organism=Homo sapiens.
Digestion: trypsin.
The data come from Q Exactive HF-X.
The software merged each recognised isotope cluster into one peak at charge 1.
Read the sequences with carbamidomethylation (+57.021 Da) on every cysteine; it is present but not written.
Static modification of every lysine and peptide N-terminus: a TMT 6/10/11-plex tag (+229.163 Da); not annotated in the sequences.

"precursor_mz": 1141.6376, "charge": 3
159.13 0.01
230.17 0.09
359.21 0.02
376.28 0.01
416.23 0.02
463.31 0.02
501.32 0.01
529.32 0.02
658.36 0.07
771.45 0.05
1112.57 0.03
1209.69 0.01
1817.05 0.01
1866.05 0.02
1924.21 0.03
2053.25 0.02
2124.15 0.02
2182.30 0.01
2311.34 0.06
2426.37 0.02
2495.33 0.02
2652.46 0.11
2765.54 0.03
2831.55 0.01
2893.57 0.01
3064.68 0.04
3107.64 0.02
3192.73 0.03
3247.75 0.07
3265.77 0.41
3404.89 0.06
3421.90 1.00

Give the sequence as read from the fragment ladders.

Since the precursor at m/z 1141.6376 has charge 3+, its neutral mass is 3421.891 Da.

From the C-terminus, the y series, with water plus one proton (19.018) as its origin:
y1 376.28: +357.26 = K(+229.16)
y2 463.31: +87.03 = S
y(n) 1209.69: +746.38 = a stretch of undetermined residues
y(n) 1924.21: +714.52 = a gap consistent with K(+229.16) + K(+229.16)
y(n) 2053.25: +129.04 = E
y(n) 2182.30: +129.05 = E
y(n) 2311.34: +129.04 = E
y(n) 2426.37: +115.03 = D
y(n) 2652.46: +226.09 = a gap that may be E + P (this step gives no order)
y(n) 2765.54: +113.08 = L/I
y(n) 3064.68: +299.14 = a stretch of undetermined residues
Difference between MH+ and the last y ion: 358.22 = E with the terminal +229.16

b ladder, starting at 1.007 for a proton, read from the N-terminus:
b1 359.21: +358.20 = E with the terminal +229.16
b2 416.23: +57.02 = G
b3 529.32: +113.09 = L/I
b4 658.36: +129.04 = E
b5 771.45: +113.09 = L/I
b(n) 1112.57: +341.12 = a stretch of undetermined residues
b(n) 2831.55: +1718.98 = a stretch of undetermined residues
Gap from the last b ion to MH+ - H2O: 573.34 = a stretch of undetermined residues

Joining the ladders at b 2831.55 and y 1209.69: 617.33 = a stretch of undetermined residues
Joining the ladders at b 2831.55 and y 463.31: 129.05 = E

What the steps support is EGLEL[226.09]DEEE[714.52][617.33]ESK; they leave the rest open. I and L are not distinguished.

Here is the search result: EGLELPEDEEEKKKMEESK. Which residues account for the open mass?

226.09 = PE (calculated 226.095)
714.52 = K[+229.1629]K[+229.1629] (calculated 714.516)
617.33 = K[+229.1629]ME (calculated 617.341)
Its calculated mass is 3421.888 Da, and the precursor gives 3421.891.

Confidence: 99%
Fragment ions: 2652.46 y14 | 230.17 whole tag | 658.36 b4 | 2311.34 y11 | 771.45 b5 | 3064.68 y18 | 2765.54 y15 | 1112.57 b8 | 1924.21 y8 | 416.23 b2 | 359.21 b1 | 529.32 b3 | 463.31 y2 | 2053.25 y9 | 2426.37 y12 | 2182.30 y10 | 501.32 a3 | 2831.55 b16 | 376.28 y1 | 1209.69 y6